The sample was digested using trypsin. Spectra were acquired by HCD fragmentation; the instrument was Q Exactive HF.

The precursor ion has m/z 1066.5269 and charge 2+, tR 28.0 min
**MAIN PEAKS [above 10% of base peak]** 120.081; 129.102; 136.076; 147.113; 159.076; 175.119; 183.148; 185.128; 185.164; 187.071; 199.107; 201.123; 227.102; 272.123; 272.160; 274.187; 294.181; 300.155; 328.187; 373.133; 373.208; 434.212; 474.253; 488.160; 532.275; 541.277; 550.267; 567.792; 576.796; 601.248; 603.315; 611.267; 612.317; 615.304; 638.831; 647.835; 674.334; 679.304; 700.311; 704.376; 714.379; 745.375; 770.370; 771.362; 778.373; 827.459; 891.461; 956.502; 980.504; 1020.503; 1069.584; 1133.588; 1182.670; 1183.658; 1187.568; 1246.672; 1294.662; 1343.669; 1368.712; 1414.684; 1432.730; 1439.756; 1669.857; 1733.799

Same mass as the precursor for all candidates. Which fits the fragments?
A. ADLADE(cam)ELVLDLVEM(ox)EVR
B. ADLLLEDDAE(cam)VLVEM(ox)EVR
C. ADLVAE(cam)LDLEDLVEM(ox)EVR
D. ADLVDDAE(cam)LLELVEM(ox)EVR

Select D (ADLVDDAE(cam)LLELVEM(ox)EVR). Totals of matched b and y ions: 8 for A, 8 for B, 9 for C and 14 for D.

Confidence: 0.90
Peak labels: a2 (159.076), y1 (175.119), b2 (187.071), a3 (272.160), y2 (274.187), b3 (300.155), int. DLV (328.187), int. DAE(cam) (373.133), int. DDAE(cam) (488.160), y4 (550.267), b6-H2O (611.267), y5-CH4SO (615.304), y5 (679.304), b7 (700.311), y6-CH4SO (714.379), y6 (778.373), y7-CH4SO (827.459), y7 (891.461), y8-CH4SO (956.502), y8 (1020.503), y9-CH4SO (1069.584), y9 (1133.588), y10-CH4SO (1182.670), y10 (1246.672), y11 (1432.730), y14 (1733.799)